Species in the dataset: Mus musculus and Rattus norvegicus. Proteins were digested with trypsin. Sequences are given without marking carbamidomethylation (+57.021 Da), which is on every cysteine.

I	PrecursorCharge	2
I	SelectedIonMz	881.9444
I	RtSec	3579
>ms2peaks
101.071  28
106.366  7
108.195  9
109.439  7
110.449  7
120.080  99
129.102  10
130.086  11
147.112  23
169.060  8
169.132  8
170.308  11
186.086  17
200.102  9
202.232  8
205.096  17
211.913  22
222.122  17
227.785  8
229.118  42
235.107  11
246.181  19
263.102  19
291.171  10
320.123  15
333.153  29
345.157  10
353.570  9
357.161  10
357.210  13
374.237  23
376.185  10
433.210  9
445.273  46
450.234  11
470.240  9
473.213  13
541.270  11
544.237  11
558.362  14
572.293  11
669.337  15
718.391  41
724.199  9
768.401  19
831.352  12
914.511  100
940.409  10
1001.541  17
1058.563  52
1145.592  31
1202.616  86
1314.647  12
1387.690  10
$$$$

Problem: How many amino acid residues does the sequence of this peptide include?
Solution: 17 amino acid residues.

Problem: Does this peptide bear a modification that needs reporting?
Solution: No.

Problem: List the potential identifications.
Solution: {"LDFGQGSGSPVCLAQVK": 0.99}

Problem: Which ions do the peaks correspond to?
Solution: 101.071 immonium Q | 120.080 immonium F | 129.102 y1-H2O | 130.086 y1-NH3 | 147.112 y1 | 186.086 int(GQ) | 200.102 int(AQ) | 205.096 int(FG) | 229.118 b2 | 235.107 int(DF-CO) | 246.181 y2 | 263.102 int(DF) | 320.123 int(DFG) | 333.153 int(FGQ) | 345.157 int(CLA) | 357.161 int(PVC) | 357.210 y3-NH3 | 374.237 y3 | 376.185 b3 | 433.210 b4 | 445.273 y4 | 470.240 int(PVCL) | 473.213 int(CLAQ) | 541.270 int(PVCLA) | 544.237 b5-NH3 | 558.362 y5 | 669.337 int(PVCLAQ) | 718.391 y6 | 831.352 b9-H2O | 914.511 y8 | 1001.541 y9 | 1058.563 y10 | 1145.592 y11 | 1202.616 y12 | 1387.690 y14